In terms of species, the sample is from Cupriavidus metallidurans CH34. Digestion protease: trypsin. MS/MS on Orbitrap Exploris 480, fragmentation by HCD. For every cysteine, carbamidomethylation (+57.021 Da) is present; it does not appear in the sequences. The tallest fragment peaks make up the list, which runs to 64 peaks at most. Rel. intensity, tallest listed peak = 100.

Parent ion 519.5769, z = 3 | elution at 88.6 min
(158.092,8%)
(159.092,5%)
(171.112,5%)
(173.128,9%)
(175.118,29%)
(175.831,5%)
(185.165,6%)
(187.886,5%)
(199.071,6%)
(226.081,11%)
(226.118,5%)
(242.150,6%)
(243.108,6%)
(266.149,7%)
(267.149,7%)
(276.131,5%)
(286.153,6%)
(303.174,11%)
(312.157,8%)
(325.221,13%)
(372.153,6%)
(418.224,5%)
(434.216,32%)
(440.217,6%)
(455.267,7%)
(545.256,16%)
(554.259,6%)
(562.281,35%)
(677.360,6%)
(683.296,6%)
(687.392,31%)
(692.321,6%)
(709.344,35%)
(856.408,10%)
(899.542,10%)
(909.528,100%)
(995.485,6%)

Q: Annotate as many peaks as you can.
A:
  175.118 y1 +R
  303.174 y2 +Q
  434.216 y3 +M
  562.281 y4 +Q
  709.344 y5 +F
  856.408 y6 +F
  158.092 y1-NH3
  286.153 y2-NH3
  692.321 y5-NH3
  199.071 b2-H2O
  312.157 b3-H2O
  440.217 b4-H2O
  554.259 b5-H2O
  683.296 b6-H2O
  242.150 internal-IQ
  243.108 internal-QN
  276.131 internal-FQ

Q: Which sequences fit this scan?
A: ESIQNEFFQMQR
Match probability: 99%

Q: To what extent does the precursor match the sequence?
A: Error 0.0 ppm vs. calculated m/z 519.5769.

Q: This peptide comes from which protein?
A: Quaternary amine transport ATP-binding protein (Rmet_0802, Q1LQ88), residues 177 to 188.

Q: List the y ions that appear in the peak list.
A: y1, y2, y3, y4, y5 and y6.

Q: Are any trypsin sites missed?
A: It has none.